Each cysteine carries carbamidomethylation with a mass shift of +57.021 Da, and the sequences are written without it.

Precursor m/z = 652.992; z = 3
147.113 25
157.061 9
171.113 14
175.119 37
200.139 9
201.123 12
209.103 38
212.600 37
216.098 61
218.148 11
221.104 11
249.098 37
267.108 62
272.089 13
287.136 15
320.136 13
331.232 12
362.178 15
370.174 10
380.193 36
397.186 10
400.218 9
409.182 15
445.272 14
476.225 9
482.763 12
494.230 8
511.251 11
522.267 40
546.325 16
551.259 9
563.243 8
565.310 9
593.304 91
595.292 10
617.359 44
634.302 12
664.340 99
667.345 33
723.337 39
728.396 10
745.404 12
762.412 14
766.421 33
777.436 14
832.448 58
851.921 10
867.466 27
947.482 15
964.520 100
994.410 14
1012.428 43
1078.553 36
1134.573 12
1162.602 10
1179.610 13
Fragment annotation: 147.11 = y1, 218.15 = y2, 331.23 = y3, 445.27 = y4, 546.33 = y5, 617.36 = y6, 832.45 = y8, 267.11 = b2, 380.19 = b3, 494.23 = b4, 595.29 = b5, 723.34 = b7, 362.18 = b7^2, 1012.43 = b10, 200.14 = y2-H2O, 201.12 = y2-NH3, 728.40 = y7-NH3, 522.27 = y10-NH3^2, 249.10 = b2-H2O, 476.23 = b4-H2O, 634.30 = b6-H2O, 994.41 = b10-H2O, 216.10 = int(GAS), 287.14 = int(SQA), 400.22 = int(ISQA)
Peptide: EHLNTGASSDISQATNIAK 99%
Modifications: none; Chemical formula: C80H133N25O32; Explained intensity: 45%; Bonds covered: 13 of 18; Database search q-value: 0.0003; Precursor neutral mass: 1955.954 Da; Order not shown by the fragments: E1-H2, G6-A7, S8-D10, S12-Q13
Another precursor seems to contribute: HAEALAAITNPTVNSYKR [z=3] - 175.12 = y1, 209.10 = b2, 409.18 = b4, 593.30 = b6, 664.34 = b7, 667.35 = y5, 766.42 = y6, 867.47 = y7, 964.52 = y8, 1078.55 = y9, 1179.61 = y10

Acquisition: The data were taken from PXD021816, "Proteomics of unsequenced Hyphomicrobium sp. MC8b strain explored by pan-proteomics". Organism(s): Hyphomicrobium sp. MC8b. Digestion protease: trypsin. Note that the instrument was Q Exactive HF.